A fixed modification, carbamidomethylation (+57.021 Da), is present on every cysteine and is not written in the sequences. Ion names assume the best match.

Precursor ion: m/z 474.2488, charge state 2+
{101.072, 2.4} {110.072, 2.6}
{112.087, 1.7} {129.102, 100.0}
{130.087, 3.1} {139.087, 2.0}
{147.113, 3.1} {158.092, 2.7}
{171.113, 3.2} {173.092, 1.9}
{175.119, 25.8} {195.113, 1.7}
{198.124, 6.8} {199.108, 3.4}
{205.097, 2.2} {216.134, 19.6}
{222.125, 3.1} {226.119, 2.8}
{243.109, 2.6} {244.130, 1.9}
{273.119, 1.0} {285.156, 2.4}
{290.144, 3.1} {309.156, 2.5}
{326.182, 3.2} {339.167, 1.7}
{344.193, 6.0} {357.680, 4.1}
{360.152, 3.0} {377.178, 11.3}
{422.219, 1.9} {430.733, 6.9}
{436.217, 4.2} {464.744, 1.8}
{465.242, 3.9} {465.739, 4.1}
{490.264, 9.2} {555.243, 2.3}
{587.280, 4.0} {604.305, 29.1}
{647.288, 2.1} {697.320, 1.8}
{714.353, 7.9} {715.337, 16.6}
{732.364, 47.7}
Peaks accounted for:
175.119	y1
290.144	y2
377.178	y3
490.264	y4
604.305	y5
732.364	y6
430.733	y7++
216.134	b2
344.193	b3
158.092	y1-NH3
273.119	y2-NH3
360.152	y3-NH3
587.280	y5-NH3
714.353	y6-H2O
715.337	y6-NH3
357.680	y6-H2O++
422.219	y7-NH3++
198.124	b2-H2O
199.108	b2-NH3
326.182	b3-H2O
465.242	prec-H2O++
465.739	prec-NH3++
243.109	internal QN
101.072	immonium Q
112.087	immonium R-NH3
Match: SKQNLSDR (0.99)
Chemical formula: C37H66N14O15; Monoisotopic mass: 946.4832 Da; Mass error: -0.2 ppm; Explained intensity: 61%; Backbone bonds with an ion: 7 of 7; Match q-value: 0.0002; Species: Homo sapiens

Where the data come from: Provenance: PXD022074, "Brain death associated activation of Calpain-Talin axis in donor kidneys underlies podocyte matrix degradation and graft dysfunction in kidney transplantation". Origin (species): Homo sapiens. Experimental condition: run type: fraction series; material: kidney cortex biopsy, pooled; fraction: gel slice 17. Digestion protease: trypsin. For these measurements the instrument was Q Exactive HF.